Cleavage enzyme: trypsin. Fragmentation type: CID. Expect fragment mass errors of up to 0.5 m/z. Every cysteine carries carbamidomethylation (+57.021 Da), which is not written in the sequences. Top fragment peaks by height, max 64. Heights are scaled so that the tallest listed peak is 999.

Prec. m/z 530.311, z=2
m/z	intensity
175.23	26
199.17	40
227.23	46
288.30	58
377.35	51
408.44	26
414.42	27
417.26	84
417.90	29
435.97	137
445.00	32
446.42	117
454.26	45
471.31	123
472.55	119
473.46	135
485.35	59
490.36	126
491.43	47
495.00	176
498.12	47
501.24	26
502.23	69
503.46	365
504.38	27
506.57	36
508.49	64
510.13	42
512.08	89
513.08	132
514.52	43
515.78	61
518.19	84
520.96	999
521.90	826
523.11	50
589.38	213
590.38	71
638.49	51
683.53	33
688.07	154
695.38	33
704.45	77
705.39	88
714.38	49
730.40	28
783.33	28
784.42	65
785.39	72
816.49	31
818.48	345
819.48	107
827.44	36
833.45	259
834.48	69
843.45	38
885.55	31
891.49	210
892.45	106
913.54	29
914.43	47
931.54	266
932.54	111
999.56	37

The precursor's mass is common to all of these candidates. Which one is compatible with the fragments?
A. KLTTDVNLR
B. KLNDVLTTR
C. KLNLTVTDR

The peptide is KLNDVLTTR (B). Matched b and y ions per candidate: 6 for A, 11 for B and 6 for C.

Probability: 99%
Interpreted peaks: y1 175.23 | y3 377.35 | b4-NH3 454.26 | b4 471.31 | y4 490.36 | y4 iso1 491.43 | parent-H2O²⁺ 520.96 | y5 589.38 | y5 iso1 590.38 | b6 683.53 | y6 704.45 | b7 784.42 | y7 818.48 | y7 iso1 819.48 | b8 885.55 | y8-H2O 913.54 | y8 931.54 | y8 iso1 932.54